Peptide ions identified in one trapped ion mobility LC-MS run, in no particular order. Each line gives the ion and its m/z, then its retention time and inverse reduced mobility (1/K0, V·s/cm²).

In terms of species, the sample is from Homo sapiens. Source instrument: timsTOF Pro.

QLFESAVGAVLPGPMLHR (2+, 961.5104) RT 79.9 min; 1/K0 = 1.237
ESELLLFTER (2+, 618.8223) RT 68.8 min; 1/K0 = 0.936
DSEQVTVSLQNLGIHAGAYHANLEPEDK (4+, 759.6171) RT 68.9 min; 1/K0 = 0.996
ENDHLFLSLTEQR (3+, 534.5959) RT 58.3 min; 1/K0 = 0.802
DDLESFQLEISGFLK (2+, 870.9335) RT 103.3 min; 1/K0 = 1.094
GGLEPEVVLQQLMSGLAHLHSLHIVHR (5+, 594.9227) RT 102.2 min; 1/K0 = 0.868
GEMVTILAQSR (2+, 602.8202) RT 50.9 min; 1/K0 = 0.950
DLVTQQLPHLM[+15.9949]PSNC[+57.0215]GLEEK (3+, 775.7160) RT 63.4 min; 1/K0 = 0.937
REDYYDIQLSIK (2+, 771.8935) RT 56.8 min; 1/K0 = 1.047
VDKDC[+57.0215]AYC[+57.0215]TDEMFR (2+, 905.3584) RT 42.3 min; 1/K0 = 1.136
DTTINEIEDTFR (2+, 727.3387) RT 72.1 min; 1/K0 = 1.014
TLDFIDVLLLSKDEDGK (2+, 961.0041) RT 94.7 min; 1/K0 = 1.229
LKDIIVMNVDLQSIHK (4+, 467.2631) RT 64.1 min; 1/K0 = 0.792
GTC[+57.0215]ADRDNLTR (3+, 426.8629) RT 14.0 min; 1/K0 = 0.759
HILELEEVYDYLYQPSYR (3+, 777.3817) RT 90.4 min; 1/K0 = 1.032
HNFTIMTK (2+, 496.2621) RT 28.0 min; 1/K0 = 0.845
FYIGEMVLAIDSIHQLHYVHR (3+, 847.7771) RT 86.1 min; 1/K0 = 1.101
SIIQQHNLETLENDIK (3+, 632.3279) RT 59.5 min; 1/K0 = 0.868
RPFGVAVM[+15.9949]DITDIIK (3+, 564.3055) RT 77.1 min; 1/K0 = 0.813
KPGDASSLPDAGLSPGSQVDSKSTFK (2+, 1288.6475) RT 86.7 min; 1/K0 = 1.280
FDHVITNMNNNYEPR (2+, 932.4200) RT 43.3 min; 1/K0 = 1.107
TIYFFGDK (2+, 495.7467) RT 57.2 min; 1/K0 = 0.835
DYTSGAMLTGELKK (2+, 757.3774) RT 47.3 min; 1/K0 = 1.062
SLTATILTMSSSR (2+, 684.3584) RT 63.6 min; 1/K0 = 0.992
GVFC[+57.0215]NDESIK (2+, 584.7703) RT 36.2 min; 1/K0 = 0.899
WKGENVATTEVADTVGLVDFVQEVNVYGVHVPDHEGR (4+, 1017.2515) RT 95.2 min; 1/K0 = 1.124
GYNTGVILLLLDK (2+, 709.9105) RT 92.3 min; 1/K0 = 0.985
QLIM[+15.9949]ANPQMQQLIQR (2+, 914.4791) RT 63.1 min; 1/K0 = 1.130
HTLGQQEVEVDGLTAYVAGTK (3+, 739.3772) RT 63.1 min; 1/K0 = 1.010
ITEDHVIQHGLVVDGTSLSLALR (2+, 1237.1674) RT 71.1 min; 1/K0 = 1.322
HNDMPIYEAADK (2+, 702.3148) RT 34.4 min; 1/K0 = 0.960
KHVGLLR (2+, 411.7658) RT 2.9 min; 1/K0 = 0.779
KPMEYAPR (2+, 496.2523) RT 16.8 min; 1/K0 = 0.872
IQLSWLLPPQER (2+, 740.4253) RT 82.5 min; 1/K0 = 1.031
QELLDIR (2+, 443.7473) RT 60.5 min; 1/K0 = 0.820
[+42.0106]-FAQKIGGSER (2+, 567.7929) RT 21.0 min; 1/K0 = 0.883
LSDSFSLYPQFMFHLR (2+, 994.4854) RT 91.0 min; 1/K0 = 1.209
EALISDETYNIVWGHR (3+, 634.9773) RT 71.4 min; 1/K0 = 0.905
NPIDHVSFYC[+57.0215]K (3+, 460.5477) RT 43.4 min; 1/K0 = 0.783
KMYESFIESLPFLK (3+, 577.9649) RT 88.5 min; 1/K0 = 0.861
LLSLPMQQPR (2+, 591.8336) RT 56.6 min; 1/K0 = 0.912
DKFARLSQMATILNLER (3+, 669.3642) RT 111.7 min; 1/K0 = 0.955
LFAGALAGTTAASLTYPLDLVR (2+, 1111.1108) RT 101.3 min; 1/K0 = 1.252
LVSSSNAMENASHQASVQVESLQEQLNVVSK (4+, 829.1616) RT 77.5 min; 1/K0 = 1.068
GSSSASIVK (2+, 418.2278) RT 9.0 min; 1/K0 = 0.768
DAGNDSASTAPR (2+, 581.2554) RT 12.5 min; 1/K0 = 0.912
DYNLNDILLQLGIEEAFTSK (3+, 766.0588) RT 110.4 min; 1/K0 = 0.903
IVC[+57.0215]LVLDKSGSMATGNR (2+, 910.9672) RT 49.1 min; 1/K0 = 1.176
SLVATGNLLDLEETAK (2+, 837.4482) RT 74.1 min; 1/K0 = 1.117
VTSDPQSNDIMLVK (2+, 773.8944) RT 49.1 min; 1/K0 = 1.043
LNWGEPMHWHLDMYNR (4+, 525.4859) RT 70.4 min; 1/K0 = 0.862
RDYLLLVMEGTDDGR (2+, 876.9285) RT 70.7 min; 1/K0 = 1.102